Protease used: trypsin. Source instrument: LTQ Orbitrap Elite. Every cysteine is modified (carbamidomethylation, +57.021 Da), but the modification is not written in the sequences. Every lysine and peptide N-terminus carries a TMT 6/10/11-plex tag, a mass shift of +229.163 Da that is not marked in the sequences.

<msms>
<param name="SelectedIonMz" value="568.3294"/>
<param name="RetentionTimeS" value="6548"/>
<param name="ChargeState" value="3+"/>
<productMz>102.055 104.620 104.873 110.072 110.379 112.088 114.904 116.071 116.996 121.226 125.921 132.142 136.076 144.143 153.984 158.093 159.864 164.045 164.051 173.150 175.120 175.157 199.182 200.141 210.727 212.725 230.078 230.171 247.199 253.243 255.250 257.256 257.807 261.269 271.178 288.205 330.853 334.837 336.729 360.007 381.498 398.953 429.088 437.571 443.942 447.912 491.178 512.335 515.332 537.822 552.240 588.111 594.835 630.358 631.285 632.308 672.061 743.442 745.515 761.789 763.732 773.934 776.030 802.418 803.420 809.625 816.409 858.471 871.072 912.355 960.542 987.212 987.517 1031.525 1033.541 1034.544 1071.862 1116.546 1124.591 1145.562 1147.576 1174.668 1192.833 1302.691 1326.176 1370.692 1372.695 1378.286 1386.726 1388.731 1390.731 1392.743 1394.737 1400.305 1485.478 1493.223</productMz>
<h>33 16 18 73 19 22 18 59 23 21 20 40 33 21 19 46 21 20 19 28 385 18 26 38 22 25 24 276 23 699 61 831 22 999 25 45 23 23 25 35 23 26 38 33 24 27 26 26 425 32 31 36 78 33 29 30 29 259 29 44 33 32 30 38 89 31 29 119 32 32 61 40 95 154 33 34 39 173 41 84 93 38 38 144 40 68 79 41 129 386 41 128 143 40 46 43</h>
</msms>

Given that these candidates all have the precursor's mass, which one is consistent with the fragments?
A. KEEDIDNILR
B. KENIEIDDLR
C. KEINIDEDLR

Option A, KEEDIDNILR. Matched b and y ions stand at 11 for A, 4 for B and 4 for C.

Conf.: 0.99
Fragment matches:
y4+	515.332
y1+	175.120
cleaved tag	230.171
y6+	743.442
y9+	1116.546
b7+	1302.691
y7+	858.471
y8+	987.517
b6++	594.835
b4+	960.542
y1-NH3+	158.093
y2+	288.205
immonium E	102.055
y5+	630.358
y2-NH3+	271.178
immonium R-NH3	112.088